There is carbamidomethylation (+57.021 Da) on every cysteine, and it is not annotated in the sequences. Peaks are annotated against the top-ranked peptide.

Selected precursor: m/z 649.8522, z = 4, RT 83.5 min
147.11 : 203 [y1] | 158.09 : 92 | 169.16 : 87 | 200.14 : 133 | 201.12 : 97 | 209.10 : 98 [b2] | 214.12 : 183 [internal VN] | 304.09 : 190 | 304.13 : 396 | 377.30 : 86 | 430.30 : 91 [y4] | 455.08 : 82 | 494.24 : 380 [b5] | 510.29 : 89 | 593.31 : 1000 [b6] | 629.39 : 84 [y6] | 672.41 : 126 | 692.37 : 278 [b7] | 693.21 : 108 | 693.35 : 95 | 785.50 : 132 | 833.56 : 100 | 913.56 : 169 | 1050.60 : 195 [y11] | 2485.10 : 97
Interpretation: HAVDAVVNAANEELLHGGGLAQALVK - 90%
Chemical formula: C113H186N34O36
Calculated monoisotopic mass: 2595.3769 Da
Bond coverage: 8 of 25
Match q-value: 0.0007
Source protein: Poly(ADP-ribose) polymerase family member 9 (PARP9, F6R6Y8)
Residues: 131-156
Species: Bos taurus
Order not shown by the fragments: H1-A2, V3-A5, N8-L15, H16-L20, A21-Q22, A23-V25

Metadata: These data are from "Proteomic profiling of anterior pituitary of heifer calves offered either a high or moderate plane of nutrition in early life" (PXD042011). The biological source of the sample is Bos taurus. The study asks how an enhanced plane of nutrition in early life affects the anterior pituitary proteome of heifer calves. Calves were fed a high or moderate plane of nutrition from 3 to 21 weeks of age. Anterior pituitary tissue was then harvested for label-free proteomics. Proteolytic enzyme: trypsin. Spectra were acquired by HCD fragmentation; the instrument was Q Exactive HF.